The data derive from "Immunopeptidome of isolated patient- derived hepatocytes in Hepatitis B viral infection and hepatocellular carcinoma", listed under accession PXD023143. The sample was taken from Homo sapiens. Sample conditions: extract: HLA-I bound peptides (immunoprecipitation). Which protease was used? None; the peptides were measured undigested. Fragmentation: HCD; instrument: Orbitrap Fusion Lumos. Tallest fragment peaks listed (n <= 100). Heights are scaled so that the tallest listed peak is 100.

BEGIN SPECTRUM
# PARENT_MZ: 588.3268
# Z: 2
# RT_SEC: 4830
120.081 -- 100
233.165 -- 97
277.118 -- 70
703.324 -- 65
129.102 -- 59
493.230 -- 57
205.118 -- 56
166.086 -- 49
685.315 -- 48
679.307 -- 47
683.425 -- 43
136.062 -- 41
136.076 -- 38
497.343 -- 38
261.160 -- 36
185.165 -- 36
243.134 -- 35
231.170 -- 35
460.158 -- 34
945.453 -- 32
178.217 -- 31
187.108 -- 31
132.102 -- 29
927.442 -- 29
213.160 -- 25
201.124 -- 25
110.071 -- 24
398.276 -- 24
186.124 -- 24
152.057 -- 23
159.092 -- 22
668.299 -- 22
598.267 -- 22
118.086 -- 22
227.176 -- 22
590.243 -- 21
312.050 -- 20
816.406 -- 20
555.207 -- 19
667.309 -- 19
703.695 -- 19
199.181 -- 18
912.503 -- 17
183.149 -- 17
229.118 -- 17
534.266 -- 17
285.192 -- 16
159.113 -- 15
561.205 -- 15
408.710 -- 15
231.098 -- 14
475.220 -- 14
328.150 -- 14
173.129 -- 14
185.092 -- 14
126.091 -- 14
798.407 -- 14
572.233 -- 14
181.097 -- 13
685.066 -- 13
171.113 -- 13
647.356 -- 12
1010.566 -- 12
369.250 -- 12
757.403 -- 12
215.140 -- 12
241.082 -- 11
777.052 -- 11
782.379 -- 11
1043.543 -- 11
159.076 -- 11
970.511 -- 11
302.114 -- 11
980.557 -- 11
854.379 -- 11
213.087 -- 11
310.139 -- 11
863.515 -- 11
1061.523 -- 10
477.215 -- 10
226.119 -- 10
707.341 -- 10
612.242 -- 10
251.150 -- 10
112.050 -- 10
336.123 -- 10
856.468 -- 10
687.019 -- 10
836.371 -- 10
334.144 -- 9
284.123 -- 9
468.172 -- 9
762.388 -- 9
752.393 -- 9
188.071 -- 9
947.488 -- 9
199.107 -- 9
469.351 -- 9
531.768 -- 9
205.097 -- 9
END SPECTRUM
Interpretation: GKVLVWPTEF 99%
PTMs: none
Chemical formula: C58H86N12O14
Monoisotopic mass: 1174.6386 Da
Precursor error: +0.3 ppm
Matched intensity: 25%
Protein match: UDP-glucuronosyltransferase 2B4 (UGT2B4, P06133)
Taxon: Homo sapiens
Observed mass: 1174.639 Da
Residues the ladder does not order: G1-K2, P7-E9
Ions assigned: 120.081 -> immonium F | 159.092 -> immonium W | 166.086 -> y1 | 186.124 -> b2 | 277.118 -> y2-H2O | 285.192 -> b3 | 310.139 -> int(PTE-H2O) | 328.150 -> int(PTE) | 398.276 -> b4 | 469.351 -> a5 | 475.220 -> y4-H2O | 493.230 -> y4 | 497.343 -> b5 | 679.307 -> y5 | 683.425 -> b6 | 863.515 -> b8-H2O | 1010.566 -> b9